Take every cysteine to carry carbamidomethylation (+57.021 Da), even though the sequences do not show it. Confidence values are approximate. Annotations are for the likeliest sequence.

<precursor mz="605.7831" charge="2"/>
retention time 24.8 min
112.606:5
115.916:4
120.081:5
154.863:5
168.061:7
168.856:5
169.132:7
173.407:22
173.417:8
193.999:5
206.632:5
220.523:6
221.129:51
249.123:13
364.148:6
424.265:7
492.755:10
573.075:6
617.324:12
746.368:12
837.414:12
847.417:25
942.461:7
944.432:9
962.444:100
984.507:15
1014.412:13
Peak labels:
120.081,imm(F)
221.129,a2+
249.123,b2+
364.148,b3+
617.324,y5+
746.368,y6+
847.417,y7+
944.432,y8-H2O+
962.444,y8+
Top hit: TFDTEEEAIR, 90%
Elemental formula: C51H79N13O21; Monoisotopic mass: 1209.5513 Da; Mass error: +0.2 ppm; Cleavages seen: 4 of 9; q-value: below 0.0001; From protein: Gamma-aminobutyraldehyde dehydrogenase (prr, A0A0D8FY51); Measured neutral mass: 1209.552 Da; Peptide ends: one end was not made by the enzyme; Stretches of unproven order: T1-F2, E6-R10

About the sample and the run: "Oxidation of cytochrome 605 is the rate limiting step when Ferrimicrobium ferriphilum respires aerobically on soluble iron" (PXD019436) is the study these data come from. The sample is from Ferrimicrobium acidiphilum DSM 19497. Sample conditions: strain: DSM 19497; material: cells. The proteins underwent trypsin digestion. Fragmentation was carried out by HCD, with Orbitrap Fusion as the instrument.